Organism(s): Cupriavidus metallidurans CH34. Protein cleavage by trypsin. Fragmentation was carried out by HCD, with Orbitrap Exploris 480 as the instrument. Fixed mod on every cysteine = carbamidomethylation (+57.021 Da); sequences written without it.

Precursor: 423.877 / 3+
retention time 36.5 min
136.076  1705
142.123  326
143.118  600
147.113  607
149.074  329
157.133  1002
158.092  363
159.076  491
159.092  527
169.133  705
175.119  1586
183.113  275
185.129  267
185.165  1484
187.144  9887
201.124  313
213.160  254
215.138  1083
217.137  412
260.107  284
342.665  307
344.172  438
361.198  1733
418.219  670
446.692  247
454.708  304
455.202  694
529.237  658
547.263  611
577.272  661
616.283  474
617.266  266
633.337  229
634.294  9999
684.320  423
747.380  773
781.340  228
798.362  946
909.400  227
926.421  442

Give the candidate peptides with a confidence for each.
VLMQNHEGWR (prob. 99%)

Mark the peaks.
361.198 = y2, 175.119 = y1, 185.165 = a2, 798.362 = y6, 455.202 = y7-NH3 2+, 418.219 = y3, 529.237 = y8 2+, 547.263 = y4, 159.092 = immonium W, 926.421 = y7, 344.172 = y2-NH3, 684.320 = y5, 158.092 = y1-NH3, 342.665 = y5 2+, 454.708 = y7-H2O 2+, 213.160 = b2, 781.340 = y6-NH3, 909.400 = y7-NH3